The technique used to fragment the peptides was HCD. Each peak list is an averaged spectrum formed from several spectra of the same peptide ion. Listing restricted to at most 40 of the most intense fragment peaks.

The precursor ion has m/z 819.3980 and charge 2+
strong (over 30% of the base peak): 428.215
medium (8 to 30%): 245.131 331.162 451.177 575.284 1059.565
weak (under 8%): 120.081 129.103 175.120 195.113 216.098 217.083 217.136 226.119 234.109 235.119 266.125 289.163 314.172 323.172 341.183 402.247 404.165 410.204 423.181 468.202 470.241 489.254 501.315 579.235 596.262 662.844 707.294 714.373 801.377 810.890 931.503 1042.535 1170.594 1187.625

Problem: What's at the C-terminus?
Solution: R = arginine.

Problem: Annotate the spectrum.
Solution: y1 at 175.12; y2 at 289.16; y3 at 402.25; y4 at 501.32; y8 at 931.50; y9 at 1059.57; y10 at 1187.63; y11++ at 662.84; b4 at 451.18; b5 at 579.24; b6 at 707.29; y9-NH3 at 1042.54; y10-NH3 at 1170.59; a4 at 423.18; p-NH3++ at 810.89; int. MAHQ at 468.20

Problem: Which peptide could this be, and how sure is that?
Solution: E(pyro)MAHQQIGMEVLNR
Certainty: secure, 99%

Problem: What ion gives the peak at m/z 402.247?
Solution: m/z 402.247 represents y3, namely the last 3 residues (LNR), charge 1+.